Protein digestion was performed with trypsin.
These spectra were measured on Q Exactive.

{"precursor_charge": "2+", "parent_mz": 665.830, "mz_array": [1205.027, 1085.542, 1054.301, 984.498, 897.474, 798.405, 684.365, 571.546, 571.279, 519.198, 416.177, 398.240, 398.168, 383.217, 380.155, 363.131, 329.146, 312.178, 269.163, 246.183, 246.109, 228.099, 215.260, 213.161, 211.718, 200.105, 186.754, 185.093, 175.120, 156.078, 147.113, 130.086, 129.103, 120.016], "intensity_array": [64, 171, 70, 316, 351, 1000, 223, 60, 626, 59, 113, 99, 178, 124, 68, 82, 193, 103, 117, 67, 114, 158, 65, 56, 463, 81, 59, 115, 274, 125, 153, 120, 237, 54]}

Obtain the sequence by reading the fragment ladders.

The precursor m/z of 665.830 at charge 2+ translates to a neutral mass of 1329.645 Da.

The y series goes from the C-terminus, and its starting value is water plus a proton (19.018):
y1 175.120: +156.102 = R
y2 312.178: +137.058 = H
y3 383.217: +71.039 = A
y5 571.279: +188.062 = a mass that would fit G + M, or S + T
y6 684.365: +113.086 = L/I
y7 798.405: +114.040 = N
y8 897.474: +99.069 = V
y9 984.498: +87.024 = S
y10 1085.542: +101.044 = T
Subtracting the last y ion from MH+: 245.11 = a gap that this step does not resolve

That gives [245.11 Da]TSVNL[188.062 Da]AHR; these steps do not settle the rest. L = Leu or Ile.

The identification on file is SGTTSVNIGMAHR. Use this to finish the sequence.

- SGT: calculated 245.101, observed 245.11
- GM: calculated 188.062, observed 188.062
Peptide mass: 1329.646 Da (calculated).

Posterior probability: 99%
Fragment ions:
| m/z | ion |
|---|---|
| 175.12 | y_1 |
| 312.18 | y_2 |
| 383.22 | y_3 |
| 571.28 | y_5 |
| 684.37 | y_6 |
| 798.41 | y_7 |
| 897.47 | y_8 |
| 984.50 | y_9 |
| 1085.54 | y_10 |
| 246.11 | b_3 |
| 228.10 | b_3-18 |
| 329.15 | b_4-18 |
| 416.18 | b_5-18 |